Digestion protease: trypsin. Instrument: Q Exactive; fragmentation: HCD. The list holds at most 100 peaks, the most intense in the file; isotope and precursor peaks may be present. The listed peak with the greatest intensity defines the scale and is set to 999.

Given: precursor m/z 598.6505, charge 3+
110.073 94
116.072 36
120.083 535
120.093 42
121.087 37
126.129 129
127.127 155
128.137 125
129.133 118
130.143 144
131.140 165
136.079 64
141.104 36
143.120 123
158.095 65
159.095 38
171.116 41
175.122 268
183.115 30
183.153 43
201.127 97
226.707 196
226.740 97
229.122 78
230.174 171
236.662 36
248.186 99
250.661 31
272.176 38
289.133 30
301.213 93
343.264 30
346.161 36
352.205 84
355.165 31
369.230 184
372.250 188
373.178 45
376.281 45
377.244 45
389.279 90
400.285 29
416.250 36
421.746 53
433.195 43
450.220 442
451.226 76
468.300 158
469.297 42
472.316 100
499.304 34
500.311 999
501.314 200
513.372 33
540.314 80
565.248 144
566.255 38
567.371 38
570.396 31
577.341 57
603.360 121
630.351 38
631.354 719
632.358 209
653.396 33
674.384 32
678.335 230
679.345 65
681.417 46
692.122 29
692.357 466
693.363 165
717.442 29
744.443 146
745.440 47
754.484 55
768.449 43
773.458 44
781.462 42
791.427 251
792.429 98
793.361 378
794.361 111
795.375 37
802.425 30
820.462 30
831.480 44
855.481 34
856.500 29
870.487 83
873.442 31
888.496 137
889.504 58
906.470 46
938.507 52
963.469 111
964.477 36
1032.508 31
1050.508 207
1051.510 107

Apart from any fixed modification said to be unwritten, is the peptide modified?
Reportable modification: yes; a TMT 6/10/11-plex tag on the N-terminus.

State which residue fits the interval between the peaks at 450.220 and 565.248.
The distance between the peaks is 115.028, which fits the residue mass of aspartate (D), 115.027.

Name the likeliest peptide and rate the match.
* (tmt)-AAQMLSGIDLDSGMR - secure

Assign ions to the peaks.
b3 500.311
b4 631.354
y4 450.220
y7 793.361
y1 175.122
y6 678.335
b4 iso1 632.358
y10 1050.508
b3 iso1 501.314
b2 372.250
intact tag 230.174
reporter ion 131.140
reporter ion 127.127
b5 744.443
reporter ion 130.143
y5 565.248
b7 888.496
reporter ion 126.129
reporter ion 128.137
int(GI-CO) 143.120
a4 603.360
reporter ion 129.133
y7 iso1 794.361
y9 963.469
y10 iso1 1051.510
a3 472.316
int(LS) 201.127
b1 301.213
b7-H2O 870.487
int(ID) 229.122
y4 iso1 451.226
y6 iso1 679.345
y1-NH3 158.095
b7 iso1 889.504
b5 iso1 745.440
int(SGID) 373.178
b6 831.480
y4-NH3 433.195
int(GI) 171.116
y5 iso1 566.255
y7 iso2 795.375
y9 iso1 964.477
y3-NH3 346.161
y10-H2O 1032.508
int(LS-H2O) 183.115
y2-NH3 289.133

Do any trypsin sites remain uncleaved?
There are none.

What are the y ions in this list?
y1, y4, y5, y6, y7, y9 and y10.

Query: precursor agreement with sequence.
Referenced to the computed m/z of 598.6411, the error is +15.7 ppm.

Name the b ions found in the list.
b1, b2, b3, b4, b5, b6 and b7.